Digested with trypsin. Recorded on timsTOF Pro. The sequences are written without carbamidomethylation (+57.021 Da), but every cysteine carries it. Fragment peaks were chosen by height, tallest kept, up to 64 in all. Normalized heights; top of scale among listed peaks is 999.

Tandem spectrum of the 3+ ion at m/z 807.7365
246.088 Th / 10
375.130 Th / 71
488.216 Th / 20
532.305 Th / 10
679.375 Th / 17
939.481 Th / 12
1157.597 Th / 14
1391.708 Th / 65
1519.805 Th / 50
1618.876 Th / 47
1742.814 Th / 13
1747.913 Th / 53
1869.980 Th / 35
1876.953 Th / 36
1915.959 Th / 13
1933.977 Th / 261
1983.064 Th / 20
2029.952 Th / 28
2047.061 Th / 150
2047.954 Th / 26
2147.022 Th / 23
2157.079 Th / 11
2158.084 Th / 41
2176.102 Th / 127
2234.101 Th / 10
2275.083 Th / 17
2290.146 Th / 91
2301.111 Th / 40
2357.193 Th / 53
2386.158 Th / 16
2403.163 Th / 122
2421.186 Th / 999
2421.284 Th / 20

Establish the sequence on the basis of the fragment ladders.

Given a precursor m/z of 807.7365 and a charge of 3+, the neutral mass equals 2420.188 Da.

Starting from water plus a proton (19.018), the y series reads from the C-terminus:
y(n) 532.305: +513.287 = a gap, left open
y(n) 679.375: +147.070 = F
y(n) 1157.597: +478.222 = a gap, left open
y(n) 1391.708: +234.111 = a mass that would fit A + Y, or F + S, or H + P
y(n) 1519.805: +128.097 = K
y(n) 1618.876: +99.071 = V
y(n) 1747.913: +129.037 = E
y(n) 1876.953: +129.040 = E
y(n) 1933.977: +57.024 = G
y(n) 2047.061: +113.084 = L/I
y(n) 2176.102: +129.041 = E
y(n) 2290.146: +114.044 = N
From: last y ion; to: whole peptide (MH+); difference: 131.05 = M

b ladder, starting at 1.007 for a proton, read from the N-terminus:
b2 246.088: +245.081 = a mass that would fit M + N
b3 375.130: +129.042 = E
b4 488.216: +113.086 = L/I
b(n) 1742.814: +1254.598 = a gap, left open
b(n) 2047.954: +305.140 = a gap, left open
b(n) 2147.022: +99.068 = V
b(n) 2275.083: +128.061 = Q
The last b ion falls 128.10 short of MH+ minus water, which corresponds to K

Given the precursor mass, the b ion at 2047.954 and the y ion at 532.305 break bonds that are 158.06 apart: a mass that would fit A + S, or G + T

Result: MNELGEEVK[gap 234.111][gap 478.222]F[gap 158.06]VQK, incomplete where a mass is shown. L stands for leucine or isoleucine, which have the same mass.

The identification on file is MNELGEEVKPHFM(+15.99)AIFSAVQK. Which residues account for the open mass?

234.111 Da is PH, whose residues add up to 234.112.
478.222 Da is FM(+15.99)AI, whose residues add up to 478.225.
158.06 Da is SA, whose residues add up to 158.069.
Whole peptide: calculated 2420.187 Da, measured 2420.188.

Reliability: 99%
Peak labels:
b2: 246.09
b3: 375.13
b4: 488.22
y5: 532.31
y6: 679.38
y10: 1157.60
y12: 1391.71
y13: 1519.81
y14: 1618.88
b15: 1742.81
y15: 1747.91
y17-64: 1869.98
y16: 1876.95
y17-18: 1915.96
y17: 1933.98
y18-64: 1983.06
b18-18: 2029.95
y18: 2047.06
b18: 2047.95
b19: 2147.02
y19-18: 2158.08
y19: 2176.10
b20: 2275.08
y20: 2290.15
precursor: 2421.19